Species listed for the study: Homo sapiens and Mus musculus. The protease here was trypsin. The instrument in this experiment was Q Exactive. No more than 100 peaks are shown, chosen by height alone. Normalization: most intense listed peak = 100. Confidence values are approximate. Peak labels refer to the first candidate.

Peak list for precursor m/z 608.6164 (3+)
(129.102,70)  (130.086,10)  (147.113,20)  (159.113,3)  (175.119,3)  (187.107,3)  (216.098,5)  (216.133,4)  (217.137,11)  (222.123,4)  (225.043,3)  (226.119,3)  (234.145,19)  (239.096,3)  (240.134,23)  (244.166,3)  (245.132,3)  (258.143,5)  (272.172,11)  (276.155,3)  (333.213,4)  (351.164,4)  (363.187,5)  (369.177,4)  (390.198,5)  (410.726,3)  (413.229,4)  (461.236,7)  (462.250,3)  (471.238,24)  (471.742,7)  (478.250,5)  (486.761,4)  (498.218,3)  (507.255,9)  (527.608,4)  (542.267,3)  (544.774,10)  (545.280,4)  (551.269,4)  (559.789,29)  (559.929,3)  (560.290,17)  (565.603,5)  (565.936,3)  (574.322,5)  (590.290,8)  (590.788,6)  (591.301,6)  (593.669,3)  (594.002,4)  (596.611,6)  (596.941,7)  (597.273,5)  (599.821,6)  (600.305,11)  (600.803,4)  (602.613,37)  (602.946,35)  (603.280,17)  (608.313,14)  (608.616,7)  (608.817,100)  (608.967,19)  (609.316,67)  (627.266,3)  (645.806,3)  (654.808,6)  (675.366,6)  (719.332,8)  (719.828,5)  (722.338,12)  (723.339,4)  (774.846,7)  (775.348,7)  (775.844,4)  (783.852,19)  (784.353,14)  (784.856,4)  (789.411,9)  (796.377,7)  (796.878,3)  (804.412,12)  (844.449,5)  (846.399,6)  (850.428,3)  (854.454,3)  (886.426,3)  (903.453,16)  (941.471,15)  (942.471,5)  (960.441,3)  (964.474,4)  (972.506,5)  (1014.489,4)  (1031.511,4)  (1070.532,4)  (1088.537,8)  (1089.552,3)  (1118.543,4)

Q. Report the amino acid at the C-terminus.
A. K = lysine.

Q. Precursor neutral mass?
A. The value is 1822.827 Da, the product of (m/z − 1.00728) and 3.

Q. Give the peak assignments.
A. 147.113 y1 +K, 234.145 y2 +S, 333.213 y3 +V, 462.250 y4 +E, 591.301 y5 +E, 722.338 y6 +M, 850.428 y7 +K, 964.474 y8 +N, 590.290 y10 2+ +SQ, 654.808 y11 2+ +E, 719.332 y12 2+ +E, 783.852 y13 2+ +E, 565.603 y14 3+ +K, 258.143 b2 +EK, 129.102 y1-H2O, 130.086 y1-NH3, 216.133 y2-H2O, 645.806 y11-H2O 2+, 774.846 y13-H2O 2+, 240.134 b2-H2O, 369.177 b3-H2O, 498.218 b4-H2O, 627.266 b5-H2O, 602.613 parent-H2O 3+, 608.616 parent 3+, 565.936 y14 3+ isotope, 590.788 y10 2+ isotope, 602.946 parent-H2O 3+ isotope, 603.280 parent-H2O 3+ 2nd isotope, 719.828 y12 2+ isotope, 723.339 y6 isotope, 775.348 y13-H2O 2+ isotope, 775.844 y13-H2O 2+ 2nd isotope, 784.353 y13 2+ isotope, 784.856 y13 2+ 2nd isotope

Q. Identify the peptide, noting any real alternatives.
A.
1. EKEEESQNKMEEVSK - 99%
Probably mixed in: VSQNSQLANEK/2 at m/z 609.31, with 187.107 b2, 276.155 y2, 390.198 y3, 461.236 y4, 574.322 y5, 789.411 y7, 903.453 y8, 1031.511 y9, 1118.543 y10